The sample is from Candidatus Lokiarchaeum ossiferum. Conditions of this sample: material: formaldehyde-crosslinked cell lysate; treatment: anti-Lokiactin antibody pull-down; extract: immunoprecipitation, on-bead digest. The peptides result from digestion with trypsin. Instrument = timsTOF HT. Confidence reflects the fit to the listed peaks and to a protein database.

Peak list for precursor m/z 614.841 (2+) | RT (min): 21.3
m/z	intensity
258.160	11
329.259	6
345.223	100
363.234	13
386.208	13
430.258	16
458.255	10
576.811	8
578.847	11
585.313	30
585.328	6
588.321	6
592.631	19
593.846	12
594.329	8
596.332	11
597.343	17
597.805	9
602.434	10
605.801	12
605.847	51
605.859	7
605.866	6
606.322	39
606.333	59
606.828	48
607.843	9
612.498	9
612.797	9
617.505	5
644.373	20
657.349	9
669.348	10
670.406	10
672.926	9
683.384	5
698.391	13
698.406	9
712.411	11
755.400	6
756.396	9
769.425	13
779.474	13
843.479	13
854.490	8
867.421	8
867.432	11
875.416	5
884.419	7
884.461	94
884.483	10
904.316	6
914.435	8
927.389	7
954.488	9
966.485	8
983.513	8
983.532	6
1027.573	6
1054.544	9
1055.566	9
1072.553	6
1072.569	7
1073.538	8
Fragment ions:
345.223: y3
884.461: b8
606.333: parent-NH3++
605.847: parent-H2O++
585.313: b5
644.373: y6
386.208: b3
698.391: b6
769.425: b7
843.479: y8
258.160: b2
867.432: b8-NH3
1055.566: y10-NH3
954.488: y9-NH3
1054.544: b10
966.485: b9-NH3
1072.569: y10
755.400: y7-NH3
983.532: b9
Likeliest peptide: RTQAQIADVAR - near certain, 99%
Molecular formula: C50H89N19O17 | Intensity explained: 50% | From protein: Transcription initiation factor IIB (NEF87_002283, A0ABY6HR68) | Organism: Candidatus Lokiarchaeum | Residues whose order the peaks leave open: A4-Q5